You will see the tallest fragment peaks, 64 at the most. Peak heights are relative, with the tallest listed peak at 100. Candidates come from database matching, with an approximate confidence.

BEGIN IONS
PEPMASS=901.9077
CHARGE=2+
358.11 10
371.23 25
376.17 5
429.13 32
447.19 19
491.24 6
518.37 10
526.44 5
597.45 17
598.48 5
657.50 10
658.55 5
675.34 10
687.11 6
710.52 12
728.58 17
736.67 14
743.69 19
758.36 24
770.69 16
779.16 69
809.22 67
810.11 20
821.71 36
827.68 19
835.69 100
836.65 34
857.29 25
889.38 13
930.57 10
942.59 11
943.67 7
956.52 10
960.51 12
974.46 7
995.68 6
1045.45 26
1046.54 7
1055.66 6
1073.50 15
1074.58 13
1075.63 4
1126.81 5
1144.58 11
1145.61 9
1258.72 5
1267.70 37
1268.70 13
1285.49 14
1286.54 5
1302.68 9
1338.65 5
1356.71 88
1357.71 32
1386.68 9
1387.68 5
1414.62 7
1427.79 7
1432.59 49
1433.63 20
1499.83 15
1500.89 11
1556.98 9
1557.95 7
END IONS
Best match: (+43.01)-SSASAPDVDDPEAFPALA
Confidence: low
Other possibilities: nothing close
Neutral mass: 1801.801 Da
Annotated peaks: 358.11: b4-H2O, 371.23: y4, 376.17: b4, 429.13: b5-H2O, 447.19: b5, 518.37: y5, 758.36: b8, 930.57: y9, 1045.45: y10, 1046.54: y10 isotope, 1144.58: y11, 1145.61: y11 isotope, 1285.49: b13, 1286.54: b13 isotope, 1338.65: y13-H2O, 1356.71: y13, 1357.71: y13 isotope, 1414.62: b14-H2O, 1427.79: y14, 1432.59: b14, 1433.63: b14 isotope

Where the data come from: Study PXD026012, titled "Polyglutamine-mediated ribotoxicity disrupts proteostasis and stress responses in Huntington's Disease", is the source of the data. The study covers Homo sapiens and Mus musculus. The sample: method: CID, ion trap MS/MS peak list (MaxQuant). The proteins had been digested by trypsin. Fragment tolerance: 0.5 m/z.